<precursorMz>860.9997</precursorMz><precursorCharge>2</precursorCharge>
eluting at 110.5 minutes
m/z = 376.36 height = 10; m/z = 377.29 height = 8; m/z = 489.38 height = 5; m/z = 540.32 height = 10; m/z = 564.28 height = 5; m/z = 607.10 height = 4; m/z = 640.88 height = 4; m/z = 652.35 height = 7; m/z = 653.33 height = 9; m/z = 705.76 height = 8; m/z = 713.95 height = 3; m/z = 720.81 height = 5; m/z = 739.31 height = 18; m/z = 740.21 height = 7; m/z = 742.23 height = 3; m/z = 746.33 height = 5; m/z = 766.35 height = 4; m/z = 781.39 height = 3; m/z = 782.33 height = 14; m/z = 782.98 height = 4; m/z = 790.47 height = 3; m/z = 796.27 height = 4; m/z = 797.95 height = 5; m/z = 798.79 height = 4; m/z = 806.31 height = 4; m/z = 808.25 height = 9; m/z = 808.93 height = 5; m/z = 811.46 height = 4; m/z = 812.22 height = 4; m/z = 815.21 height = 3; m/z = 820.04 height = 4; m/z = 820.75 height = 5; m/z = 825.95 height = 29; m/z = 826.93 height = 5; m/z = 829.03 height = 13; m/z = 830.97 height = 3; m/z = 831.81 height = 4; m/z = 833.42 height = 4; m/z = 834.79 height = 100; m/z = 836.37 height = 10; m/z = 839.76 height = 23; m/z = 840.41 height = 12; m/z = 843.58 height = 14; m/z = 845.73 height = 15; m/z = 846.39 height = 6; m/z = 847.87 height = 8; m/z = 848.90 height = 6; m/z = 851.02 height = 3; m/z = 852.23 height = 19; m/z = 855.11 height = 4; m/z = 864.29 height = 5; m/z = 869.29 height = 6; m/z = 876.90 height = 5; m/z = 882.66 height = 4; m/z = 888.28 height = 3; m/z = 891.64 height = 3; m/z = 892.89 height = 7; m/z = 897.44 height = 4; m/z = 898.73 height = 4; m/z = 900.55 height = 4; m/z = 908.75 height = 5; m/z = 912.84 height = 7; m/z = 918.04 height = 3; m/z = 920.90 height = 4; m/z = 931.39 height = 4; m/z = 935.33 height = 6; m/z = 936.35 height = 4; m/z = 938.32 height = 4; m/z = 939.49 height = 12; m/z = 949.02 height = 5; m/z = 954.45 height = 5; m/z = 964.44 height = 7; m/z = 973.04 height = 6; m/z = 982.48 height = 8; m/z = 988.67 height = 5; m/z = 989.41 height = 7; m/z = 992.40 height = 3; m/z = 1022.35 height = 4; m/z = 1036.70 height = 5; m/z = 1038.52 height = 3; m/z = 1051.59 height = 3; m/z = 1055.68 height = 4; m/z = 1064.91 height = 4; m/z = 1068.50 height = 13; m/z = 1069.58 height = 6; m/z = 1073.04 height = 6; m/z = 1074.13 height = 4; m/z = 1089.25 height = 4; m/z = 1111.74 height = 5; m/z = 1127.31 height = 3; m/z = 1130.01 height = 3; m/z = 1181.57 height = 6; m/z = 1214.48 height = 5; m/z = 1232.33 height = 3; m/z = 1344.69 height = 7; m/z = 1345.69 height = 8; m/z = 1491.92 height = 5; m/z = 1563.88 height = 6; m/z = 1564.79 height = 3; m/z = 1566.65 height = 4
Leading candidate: [TMT6plex]-FYIESISYLK[TMT6plex] (prob. 0.99)
Modified residues: a TMT 6/10/11-plex tag on the N-terminus and a TMT 6/10/11-plex tag on K10; Elemental formula: C78[13C]8H131N13[15N]2O21; Calculated mass: 1719.9853 Da; Intensity explained: 23%; Cleavages seen: 8 of 9; Protein: FERM domain-containing protein 4A (Frmd4a, Q8BIE6); Protein's organism: Mus musculus; Observed mass: 1719.985 Da
Annotation: 376.36 y1, 489.38 y2, 540.32 b2, 652.35 y3, 653.33 b3, 739.31 y4, 740.21 y4 iso1, 782.33 b4, 852.23 p-H2O^2, 939.49 y6, 954.45 a6, 964.44 b6-H2O, 982.48 b6, 1068.50 y7, 1181.57 y8, 1214.48 b8-H2O, 1344.69 y9, 1345.69 b9

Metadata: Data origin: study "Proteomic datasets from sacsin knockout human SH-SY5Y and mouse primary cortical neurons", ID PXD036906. Taxonomy: Mus musculus. Proteolysis was carried out with trypsin. Fragmentation used: CID. Expect fragment mass errors of up to 0.5 m/z.